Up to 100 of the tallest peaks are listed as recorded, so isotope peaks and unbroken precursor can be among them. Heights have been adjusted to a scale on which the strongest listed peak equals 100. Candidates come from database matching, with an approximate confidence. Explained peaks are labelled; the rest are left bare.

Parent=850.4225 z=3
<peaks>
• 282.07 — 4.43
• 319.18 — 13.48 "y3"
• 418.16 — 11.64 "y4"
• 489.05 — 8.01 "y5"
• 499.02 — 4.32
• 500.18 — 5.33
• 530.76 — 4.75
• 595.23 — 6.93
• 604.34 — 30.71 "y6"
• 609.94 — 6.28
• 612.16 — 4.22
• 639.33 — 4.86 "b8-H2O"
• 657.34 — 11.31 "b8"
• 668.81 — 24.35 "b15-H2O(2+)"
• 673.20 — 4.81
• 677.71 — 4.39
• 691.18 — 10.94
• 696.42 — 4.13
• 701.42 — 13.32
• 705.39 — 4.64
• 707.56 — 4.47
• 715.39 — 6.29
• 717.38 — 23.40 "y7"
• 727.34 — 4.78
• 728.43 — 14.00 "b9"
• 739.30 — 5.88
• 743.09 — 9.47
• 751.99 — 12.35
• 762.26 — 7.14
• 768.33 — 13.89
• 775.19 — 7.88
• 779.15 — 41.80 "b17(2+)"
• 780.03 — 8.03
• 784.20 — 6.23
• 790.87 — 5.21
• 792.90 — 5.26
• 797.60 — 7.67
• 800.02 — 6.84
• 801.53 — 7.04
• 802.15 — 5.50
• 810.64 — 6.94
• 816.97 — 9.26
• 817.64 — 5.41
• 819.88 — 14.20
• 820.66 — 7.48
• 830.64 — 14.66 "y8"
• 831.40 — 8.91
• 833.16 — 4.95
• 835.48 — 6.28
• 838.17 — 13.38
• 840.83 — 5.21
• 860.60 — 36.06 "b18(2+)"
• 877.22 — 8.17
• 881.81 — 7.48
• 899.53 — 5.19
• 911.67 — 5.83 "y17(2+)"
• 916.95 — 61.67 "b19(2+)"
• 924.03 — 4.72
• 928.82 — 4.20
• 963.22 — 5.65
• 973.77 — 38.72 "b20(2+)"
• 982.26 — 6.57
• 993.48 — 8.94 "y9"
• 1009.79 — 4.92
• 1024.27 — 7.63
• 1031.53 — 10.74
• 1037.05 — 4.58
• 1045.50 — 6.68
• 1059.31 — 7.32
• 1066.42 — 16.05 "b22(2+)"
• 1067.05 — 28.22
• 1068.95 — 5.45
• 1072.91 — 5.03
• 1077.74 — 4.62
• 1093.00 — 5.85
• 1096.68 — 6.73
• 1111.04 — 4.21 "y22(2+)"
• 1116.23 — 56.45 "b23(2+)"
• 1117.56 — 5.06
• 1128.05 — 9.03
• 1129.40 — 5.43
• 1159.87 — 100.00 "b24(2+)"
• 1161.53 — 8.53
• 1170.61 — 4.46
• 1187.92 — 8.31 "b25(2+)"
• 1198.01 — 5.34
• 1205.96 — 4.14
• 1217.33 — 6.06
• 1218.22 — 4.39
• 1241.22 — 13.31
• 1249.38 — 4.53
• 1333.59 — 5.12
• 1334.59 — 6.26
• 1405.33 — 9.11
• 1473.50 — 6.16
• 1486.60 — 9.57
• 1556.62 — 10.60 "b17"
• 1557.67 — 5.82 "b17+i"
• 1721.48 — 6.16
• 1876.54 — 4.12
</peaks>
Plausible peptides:
- AAGEIGSAAPEEASLMAYLIDAVSGR	almost certain, 99%
Formula: C109H177N29O39S | Calculated mass: 2548.2479 Da | Cleavages seen: 12 of 25 | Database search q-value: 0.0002 | Neutral mass: 2548.246 Da

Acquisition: Proteolytic enzyme: trypsin. The peptide ions were fragmented by CID. Fragments were measured at unit resolution, so match them within 0.5 m/z.